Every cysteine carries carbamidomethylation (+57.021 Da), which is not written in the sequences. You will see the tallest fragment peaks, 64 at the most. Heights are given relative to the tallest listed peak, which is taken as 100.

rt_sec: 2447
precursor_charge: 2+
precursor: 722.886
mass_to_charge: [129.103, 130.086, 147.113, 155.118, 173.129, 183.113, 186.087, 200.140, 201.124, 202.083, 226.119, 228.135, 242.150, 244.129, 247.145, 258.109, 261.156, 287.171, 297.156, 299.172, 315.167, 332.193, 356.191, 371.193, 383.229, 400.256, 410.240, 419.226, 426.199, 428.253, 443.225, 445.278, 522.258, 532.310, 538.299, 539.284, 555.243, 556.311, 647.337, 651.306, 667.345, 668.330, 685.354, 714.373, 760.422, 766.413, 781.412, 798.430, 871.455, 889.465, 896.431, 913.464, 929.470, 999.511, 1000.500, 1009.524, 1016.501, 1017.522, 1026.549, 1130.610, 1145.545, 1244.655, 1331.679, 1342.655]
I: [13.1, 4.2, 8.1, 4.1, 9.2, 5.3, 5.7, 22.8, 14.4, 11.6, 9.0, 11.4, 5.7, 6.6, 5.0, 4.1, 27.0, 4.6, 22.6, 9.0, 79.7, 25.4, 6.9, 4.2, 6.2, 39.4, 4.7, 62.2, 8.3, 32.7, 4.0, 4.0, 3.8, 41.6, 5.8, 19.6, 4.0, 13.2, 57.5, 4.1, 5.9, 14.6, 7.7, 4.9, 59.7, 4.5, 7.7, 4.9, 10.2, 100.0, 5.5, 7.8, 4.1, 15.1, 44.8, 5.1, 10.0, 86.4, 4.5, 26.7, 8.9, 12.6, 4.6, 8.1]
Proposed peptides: {"LSNLQELDLSANK": "near certain, 99%"}
Modified residues: none; Molecular formula: C61H105N17O23; From protein: Leucine-rich repeat-containing protein 31 (LRRC31, Q6UY01); Residues: 337-349; Order not shown by the fragments: none
Ion assignments: y8 (889.465); y9 (1017.522); b3 (315.167); y4 (419.226); y7 (760.422); y6 (647.337); y9-NH3 (1000.500); y5 (532.310); a4 (400.256); b4 (428.253); y2 (261.156); y10 (1130.610); y3 (332.193); internal NL-CO (200.140); b3-H2O (297.156); b5-NH3 (539.284); y9-H2O (999.511); b6-NH3 (668.330); b2 (201.124); b5 (556.311); y1-H2O (129.103); y11 (1244.655); internal SN (202.083); internal NL (228.135); y8-H2O (871.455); a2 (173.129); y1 (147.113); b8 (913.464); b6 (685.354); b7-NH3 (781.412); internal NLQ (356.191); y2-NH3 (244.129); b6-H2O (667.345); b5-H2O (538.299); internal LQ (242.150); internal AN (186.087); b8-NH3 (896.431); b2-H2O (183.113); b9-NH3 (1009.524); parent-NH3 2+ (714.373); b7 (798.430); b4-H2O (410.240); y12 (1331.679); a3 (287.171); b9 (1026.549); internal LQE (371.193); y1-NH3 (130.086); internal QE (258.109); internal SNLQ (443.225)

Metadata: organism=Homo sapiens. Ion dissociation was performed by HCD.